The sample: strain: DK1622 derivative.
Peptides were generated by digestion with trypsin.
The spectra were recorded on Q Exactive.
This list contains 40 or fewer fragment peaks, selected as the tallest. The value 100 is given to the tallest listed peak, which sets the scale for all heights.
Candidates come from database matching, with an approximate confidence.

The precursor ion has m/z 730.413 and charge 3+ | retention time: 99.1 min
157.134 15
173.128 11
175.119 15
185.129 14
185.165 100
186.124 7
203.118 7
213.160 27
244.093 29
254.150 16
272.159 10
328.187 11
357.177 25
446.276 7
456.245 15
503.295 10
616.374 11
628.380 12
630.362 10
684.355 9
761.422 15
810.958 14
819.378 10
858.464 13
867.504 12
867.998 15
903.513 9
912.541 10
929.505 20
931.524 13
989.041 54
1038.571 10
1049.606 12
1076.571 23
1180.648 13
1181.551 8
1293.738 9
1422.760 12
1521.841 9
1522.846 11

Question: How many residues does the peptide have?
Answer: It has 19 residues.

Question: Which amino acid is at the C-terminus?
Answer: Lysine, symbol K.

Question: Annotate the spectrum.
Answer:
m/z 446.276: y3
m/z 912.541: y7
m/z 1049.606: y8
m/z 1180.648: y9
m/z 1293.738: y10
m/z 1422.760: y11
m/z 1521.841: y12
m/z 761.422: y12^2
m/z 810.958: y13^2
m/z 867.504: y14^2
m/z 931.524: y16^2
m/z 989.041: y17^2
m/z 1038.571: y18^2
m/z 213.160: b2
m/z 328.187: b3
m/z 456.245: b5
m/z 185.165: a2
m/z 157.134: internal AL-CO
m/z 185.129: internal AL
m/z 244.093: internal DGA
m/z 357.177: internal DGAL
m/z 1522.846: y12 13C

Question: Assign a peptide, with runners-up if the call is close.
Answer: LVDGALVVELMHNRPVWLK (confidence 0.99)

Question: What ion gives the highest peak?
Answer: The annotation at m/z 185.165 is a2, which stands for the first 2 residues (LV), charge 1+, minus CO.

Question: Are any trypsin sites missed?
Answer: It has none.

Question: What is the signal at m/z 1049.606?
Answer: The m/z 1049.606 peak is y8, meaning the last 8 residues (HNRPVWLK), charge 1+.

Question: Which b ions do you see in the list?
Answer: b2, b3 and b5.